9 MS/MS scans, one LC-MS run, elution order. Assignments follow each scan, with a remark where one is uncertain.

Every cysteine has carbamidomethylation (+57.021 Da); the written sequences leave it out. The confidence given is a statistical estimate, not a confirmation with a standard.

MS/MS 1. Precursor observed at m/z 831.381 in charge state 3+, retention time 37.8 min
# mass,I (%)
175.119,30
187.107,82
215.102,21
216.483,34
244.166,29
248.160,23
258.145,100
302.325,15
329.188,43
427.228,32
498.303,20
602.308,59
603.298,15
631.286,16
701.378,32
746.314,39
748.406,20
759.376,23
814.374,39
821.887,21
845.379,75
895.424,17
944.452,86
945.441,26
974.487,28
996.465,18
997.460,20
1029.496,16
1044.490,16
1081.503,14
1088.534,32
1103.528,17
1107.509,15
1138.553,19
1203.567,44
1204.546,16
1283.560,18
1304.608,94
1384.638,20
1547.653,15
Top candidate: KGCEGVDVVYTDSWM[Oxidation]SYHITK isolated at M+1 0.99
Elemental formula: C109H163N27O36S2
Intensity explained: 29%
Bonds covered: 11 of 20
Precursor neutral mass: 2491.121 Da (M+1 peak)
Fragment ions: {"248.160": "y2", "498.303": "y4", "631.286": "b6", "746.314": "b7", "748.406": "y6", "845.379": "b8", "895.424": "y7", "944.452": "b9", "1081.503": "y8", "1107.509": "b10", "1283.560": "y10", "1384.638": "y11", "1547.653": "y12"}

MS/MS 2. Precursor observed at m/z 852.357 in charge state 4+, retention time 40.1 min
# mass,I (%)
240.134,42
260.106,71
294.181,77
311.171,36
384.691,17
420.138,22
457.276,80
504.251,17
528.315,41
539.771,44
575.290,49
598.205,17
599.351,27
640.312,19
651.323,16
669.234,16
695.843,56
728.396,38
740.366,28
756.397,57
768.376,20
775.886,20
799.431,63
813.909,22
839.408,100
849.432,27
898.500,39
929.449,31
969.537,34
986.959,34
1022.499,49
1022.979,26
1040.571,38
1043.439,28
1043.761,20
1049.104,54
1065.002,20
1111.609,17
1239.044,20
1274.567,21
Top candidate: CVCNEGHAGDTCADCADGYIRPPEEYIFK isolated at M+2 0.80 / CVCN[Deamidated]EGHAGDTCADCADGYIRPPEEYIFK isolated at M+1 0.05
The 1 Da shift has two readings: isotope or deamidation.
Precursor neutral mass: 3405.399 Da (M+2 peak)
Fragment ions, assuming the first: {"260.106": "b2", "294.181": "y2", "420.138": "b3", "756.397": "y12^2", "813.909": "y13^2", "849.432": "y14^2", "929.449": "y15^2", "986.959": "y16^2", "1049.104": "y27^3", "1239.044": "y21^2", "1274.567": "y22^2"}

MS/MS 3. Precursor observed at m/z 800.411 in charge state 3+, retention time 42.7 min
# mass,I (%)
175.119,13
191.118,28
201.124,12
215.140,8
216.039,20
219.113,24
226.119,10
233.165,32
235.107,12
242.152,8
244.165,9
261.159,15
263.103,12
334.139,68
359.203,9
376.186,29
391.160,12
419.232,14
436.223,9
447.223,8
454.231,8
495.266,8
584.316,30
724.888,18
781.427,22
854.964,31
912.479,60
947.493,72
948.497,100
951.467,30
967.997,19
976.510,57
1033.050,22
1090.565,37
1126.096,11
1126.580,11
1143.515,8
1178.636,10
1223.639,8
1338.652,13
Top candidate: FADLQDFINRPVAAQQPQPSR isolated at M+1 0.99
Elemental formula: C106H164N32O32
Intensity explained: 72%
Bonds covered: 11 of 20
Precursor neutral mass: 2398.211 Da (M+1 peak)
Fragment ions: {"175.119": "y1", "191.118": "a2", "219.113": "b2", "226.119": "internal QP", "233.165": "internal FI-CO", "235.107": "internal DF-CO", "242.152": "internal LQ", "261.159": "internal FI", "263.103": "internal DF", "334.139": "b3", "359.203": "y3", "376.186": "internal DFI", "391.160": "internal QDF", "419.232": "a4", "447.223": "b4", "584.316": "y5", "724.888": "y13^2", "781.427": "y14^2", "854.964": "y15^2", "912.479": "y16^2", "947.493": "b17-H2O^2", "967.997": "y17-NH3^2", "976.510": "y17^2", "1033.050": "y18^2", "1090.565": "y19^2", "1178.636": "y11"}

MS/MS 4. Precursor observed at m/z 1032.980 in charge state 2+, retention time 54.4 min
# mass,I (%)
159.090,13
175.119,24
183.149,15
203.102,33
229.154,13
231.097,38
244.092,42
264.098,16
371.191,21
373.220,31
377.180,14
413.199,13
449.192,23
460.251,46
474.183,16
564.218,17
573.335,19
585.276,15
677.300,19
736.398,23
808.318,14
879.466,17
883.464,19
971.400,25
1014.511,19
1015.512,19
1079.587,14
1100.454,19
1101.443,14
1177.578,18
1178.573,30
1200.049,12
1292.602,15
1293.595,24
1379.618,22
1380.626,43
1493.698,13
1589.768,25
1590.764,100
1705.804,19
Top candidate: TEQDPLSDYMFYLSPTR isolated at M+2 0.99
Elemental formula: C92H135N21O31S
Intensity explained: 61%
Bonds covered: 12 of 16
Precursor neutral mass: 2063.945 Da (M+2 peak)
Fragment ions: {"175.119": "y1", "203.102": "a2", "231.097": "b2", "373.220": "y3", "460.251": "y4", "474.183": "b4", "573.335": "y5", "736.398": "y6", "883.464": "y7", "1014.511": "y8", "1015.512": "y8+i", "1177.578": "y9", "1178.573": "y9+i", "1292.602": "y10", "1293.595": "y10+i", "1379.618": "y11", "1380.626": "y11+i", "1589.768": "y13", "1590.764": "y13+i"}

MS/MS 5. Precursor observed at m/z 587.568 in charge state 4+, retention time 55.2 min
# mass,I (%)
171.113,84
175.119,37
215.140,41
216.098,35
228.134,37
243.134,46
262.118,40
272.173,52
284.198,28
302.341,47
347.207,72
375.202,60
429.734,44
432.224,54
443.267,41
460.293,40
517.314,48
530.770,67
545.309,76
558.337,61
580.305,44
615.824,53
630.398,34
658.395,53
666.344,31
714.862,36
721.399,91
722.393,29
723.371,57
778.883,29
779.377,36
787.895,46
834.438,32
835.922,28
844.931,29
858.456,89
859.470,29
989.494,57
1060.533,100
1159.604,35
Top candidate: LGGFIGILENTAVAMHYTGKPR isolated at M+2 0.99
Elemental formula: C106H169N29O29S
Intensity explained: 85%
Bonds covered: 17 of 21
Precursor neutral mass: 2346.243 Da (M+2 peak)
Fragment ions: {"171.113": "b2", "175.119": "y1", "215.140": "internal LE-CO", "216.098": "internal NT", "228.134": "b3", "243.134": "internal LE", "262.118": "internal GGF", "272.173": "y2", "284.198": "internal IGI", "347.207": "a4", "375.202": "b4", "429.734": "y7^2", "517.314": "a6", "530.770": "y9^2", "545.309": "b6", "558.337": "y5", "580.305": "y10^2", "615.824": "y11^2", "630.398": "a7", "658.395": "b7", "666.344": "y12^2", "714.862": "y13-NH3^2", "721.399": "y6", "723.371": "y13^2", "778.883": "y14-H2O^2", "779.377": "y14-NH3^2", "787.895": "y14^2", "835.922": "y15-NH3^2", "858.456": "y7", "989.494": "y8", "1060.533": "y9", "1159.604": "y10"}

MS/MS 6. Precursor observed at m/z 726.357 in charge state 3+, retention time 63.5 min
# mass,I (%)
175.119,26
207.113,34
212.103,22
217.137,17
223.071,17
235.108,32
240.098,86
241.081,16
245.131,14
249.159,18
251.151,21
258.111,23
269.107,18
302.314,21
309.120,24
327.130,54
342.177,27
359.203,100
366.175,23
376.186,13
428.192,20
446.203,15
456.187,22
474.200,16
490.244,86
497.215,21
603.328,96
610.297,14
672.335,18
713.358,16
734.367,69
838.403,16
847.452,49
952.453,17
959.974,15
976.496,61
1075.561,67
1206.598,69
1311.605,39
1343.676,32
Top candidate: EQSFIDLHMVELMLMPSR isolated at M+1 0.99
Elemental formula: C95H154N24O28S3
Intensity explained: 83%
Bonds covered: 11 of 17
Precursor neutral mass: 2176.049 Da (M+1 peak)
Fragment ions: {"175.119": "y1", "207.113": "internal SF-CO", "217.137": "internal LM-CO", "235.108": "internal SF", "240.098": "b2-H2O", "241.081": "b2-NH3", "245.131": "internal LM", "251.151": "internal LH", "258.111": "b2", "269.107": "internal HM", "327.130": "b3-H2O", "342.177": "y3-NH3", "359.203": "y3", "366.175": "internal DLH", "376.186": "internal FID", "474.200": "b4-H2O", "490.244": "y4", "497.215": "internal DLHM", "603.328": "y5", "672.335": "y11^2", "734.367": "y6", "847.452": "y7", "952.453": "b8-H2O", "959.974": "y16^2", "976.496": "y8", "1075.561": "y9", "1206.598": "y10", "1311.605": "b11-H2O"}

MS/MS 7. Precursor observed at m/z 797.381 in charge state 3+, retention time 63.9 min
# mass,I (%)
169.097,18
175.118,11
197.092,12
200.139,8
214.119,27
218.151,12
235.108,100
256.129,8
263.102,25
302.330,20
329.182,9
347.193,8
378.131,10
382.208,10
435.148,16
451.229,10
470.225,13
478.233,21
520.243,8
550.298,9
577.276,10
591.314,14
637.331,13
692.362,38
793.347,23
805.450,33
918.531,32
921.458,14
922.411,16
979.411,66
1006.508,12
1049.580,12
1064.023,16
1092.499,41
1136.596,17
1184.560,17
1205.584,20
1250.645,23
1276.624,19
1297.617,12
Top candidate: DFDGLSVLEHAIIGESEECLR isolated at M+1 0.99
Elemental formula: C102H161N27O37S
Intensity explained: 51%
Bonds covered: 11 of 20
Precursor neutral mass: 2389.121 Da (M+1 peak)
Fragment ions: {"175.118": "y1", "235.108": "a2", "263.102": "b2", "378.131": "b3", "435.148": "b4", "451.229": "internal LEHA", "577.276": "y4", "793.347": "y6", "921.458": "y16^2", "979.411": "y8", "1006.508": "y18^2", "1064.023": "y19^2", "1092.499": "y9", "1184.560": "b11", "1205.584": "y10", "1276.624": "y11"}

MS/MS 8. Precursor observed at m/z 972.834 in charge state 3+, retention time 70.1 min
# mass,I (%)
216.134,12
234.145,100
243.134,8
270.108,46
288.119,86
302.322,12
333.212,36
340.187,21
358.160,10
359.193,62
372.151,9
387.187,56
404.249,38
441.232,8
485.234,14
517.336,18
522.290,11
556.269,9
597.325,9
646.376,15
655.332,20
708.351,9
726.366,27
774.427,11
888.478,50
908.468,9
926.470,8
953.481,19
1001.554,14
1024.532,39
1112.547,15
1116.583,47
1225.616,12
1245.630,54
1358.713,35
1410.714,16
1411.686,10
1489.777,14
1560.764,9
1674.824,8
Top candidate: ATDVPIETVDALNAM[Oxidation]LEDINQELAVSK isolated at M+1 0.90
Elemental formula: C124H207N31O47S
Intensity explained: 85%
Bonds covered: 17 of 26
Precursor neutral mass: 2915.480 Da (M+1 peak)
Fragment ions: {"216.134": "y2-H2O", "234.145": "y2", "243.134": "internal IE", "270.108": "b3-H2O", "288.119": "b3", "333.212": "y3", "340.187": "internal PIE", "358.160": "internal LED", "359.193": "a4", "372.151": "internal NQE", "387.187": "b4", "404.249": "y4", "441.232": "internal PIET", "485.234": "internal INQE", "517.336": "y5", "597.325": "b6", "646.376": "y6", "655.332": "internal PIETVD", "708.351": "b7-H2O", "726.366": "b7", "774.427": "y7", "888.478": "y8", "908.468": "b9-H2O", "1001.554": "y9", "1112.547": "b11", "1116.583": "y10", "1245.630": "y11", "1358.713": "y12", "1410.714": "b14"}

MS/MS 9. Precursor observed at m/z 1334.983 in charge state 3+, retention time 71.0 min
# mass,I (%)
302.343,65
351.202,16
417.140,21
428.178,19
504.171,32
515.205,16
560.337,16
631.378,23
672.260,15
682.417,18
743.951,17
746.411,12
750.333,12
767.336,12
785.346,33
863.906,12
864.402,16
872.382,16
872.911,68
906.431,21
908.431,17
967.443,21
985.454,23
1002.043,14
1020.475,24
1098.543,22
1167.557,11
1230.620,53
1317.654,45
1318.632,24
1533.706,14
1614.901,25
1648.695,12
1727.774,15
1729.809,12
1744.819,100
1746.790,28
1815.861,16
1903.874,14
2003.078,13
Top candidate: DDWSPAISLISLAQSIAGLCSAPNTDSPLNCDASNLVK isolated at M+2 0.90
Elemental formula: C170H274N46O61S2
Intensity explained: 70%
Bonds covered: 17 of 37
Precursor neutral mass: 4001.927 Da (M+2 peak)
Fragment ions: {"417.140": "b3", "428.178": "internal PNTD", "504.171": "b4", "560.337": "y5", "631.378": "y6", "672.260": "b6", "746.411": "y7", "767.336": "b7-H2O", "785.346": "b7", "863.906": "y16-H2O^2", "864.402": "y16-NH3^2", "872.382": "b8", "872.911": "y16^2", "906.431": "y8", "908.431": "y17^2", "967.443": "b9-H2O", "985.454": "b9", "1020.475": "y9", "1098.543": "b10", "1167.557": "b11-H2O", "1230.620": "y11", "1317.654": "y12", "1533.706": "y14", "1727.774": "y16-NH3", "1744.819": "y16", "1815.861": "y17"}

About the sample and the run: This sample is of Giardia duodenalis assemblage B origin. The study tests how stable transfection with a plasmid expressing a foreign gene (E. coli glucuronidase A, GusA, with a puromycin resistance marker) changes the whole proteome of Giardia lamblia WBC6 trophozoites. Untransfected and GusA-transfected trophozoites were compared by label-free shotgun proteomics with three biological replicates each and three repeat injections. Sample conditions: strain: WBC6; material: trophozoites; genotype: wild type (untransfected); medium: modified TYI-S-33. enzyme=trypsin. These are HCD spectra acquired on Q Exactive HF.